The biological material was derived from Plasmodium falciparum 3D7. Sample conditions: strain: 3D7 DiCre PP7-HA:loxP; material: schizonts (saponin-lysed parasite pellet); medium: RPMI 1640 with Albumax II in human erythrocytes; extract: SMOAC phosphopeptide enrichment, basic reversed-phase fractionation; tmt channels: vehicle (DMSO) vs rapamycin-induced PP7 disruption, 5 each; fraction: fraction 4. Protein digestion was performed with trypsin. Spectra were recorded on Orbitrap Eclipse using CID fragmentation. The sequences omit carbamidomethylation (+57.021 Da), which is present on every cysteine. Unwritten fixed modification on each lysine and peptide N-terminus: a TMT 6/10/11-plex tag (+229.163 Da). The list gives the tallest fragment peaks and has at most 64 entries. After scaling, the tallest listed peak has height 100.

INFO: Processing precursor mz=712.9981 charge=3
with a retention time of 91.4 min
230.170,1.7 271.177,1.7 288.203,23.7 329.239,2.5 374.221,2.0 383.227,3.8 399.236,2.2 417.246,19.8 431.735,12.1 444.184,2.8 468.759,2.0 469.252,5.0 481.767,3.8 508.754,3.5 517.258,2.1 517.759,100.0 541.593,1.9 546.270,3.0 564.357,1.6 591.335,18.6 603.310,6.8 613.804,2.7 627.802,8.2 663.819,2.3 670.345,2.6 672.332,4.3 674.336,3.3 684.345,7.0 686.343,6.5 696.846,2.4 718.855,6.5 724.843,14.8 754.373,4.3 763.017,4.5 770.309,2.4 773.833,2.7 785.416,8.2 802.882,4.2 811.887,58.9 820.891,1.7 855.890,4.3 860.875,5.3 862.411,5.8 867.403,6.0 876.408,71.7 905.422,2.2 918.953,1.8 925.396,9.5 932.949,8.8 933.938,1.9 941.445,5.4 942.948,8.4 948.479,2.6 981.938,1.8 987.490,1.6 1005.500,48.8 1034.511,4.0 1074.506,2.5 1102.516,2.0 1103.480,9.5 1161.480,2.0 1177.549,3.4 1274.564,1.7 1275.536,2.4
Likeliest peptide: VFDRDGDGYIS[+79.9663]ADELR
Posterior probability: 0.99
Modifications: phosphorylation on S11
Elemental formula: C86[13C]4H139N23[15N]O34P
Mass error: -0.1 ppm
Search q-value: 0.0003
Protein: Calmodulin (CAM, P62203)
Position in protein: 92-107
Organism: Plasmodium falciparum
Precursor neutral mass: 2135.972 Da
Annotated peaks: 517.76: b7^2 | 876.41: b14-98^2 | 811.89: b13-98^2 | 1005.50: y9-98 | 288.20: y2 | 417.25: y3 | 591.34: b3 | 724.84: y13-98^2 | 431.74: b5^2 | 925.40: b14^2 | 1103.48: y9 | 932.95: b15-98^2 | 785.42: y7-98 | 627.80: b9^2 | 684.35: b10^2 | 603.31: y5 | 718.86: b11-98^2 | 860.88: b13^2 | 672.33: y6-98 | 754.37: b12-98^2 | 855.89: y15-98^2 | 1034.51: b7 | 508.75: b7-18^2 | 1177.55: y11-98 | 546.27: b8^2 | 444.18: int DRDG | 773.83: y13^2 | 948.48: y8-98 | 329.24: b1 | 1074.51: b8-17 | 1275.54: y11 | 770.31: y6 | 399.24: y3-18 | 374.22: b4^2 | 981.94: b15^2 | 271.18: y2-17 | 230.17: tag ion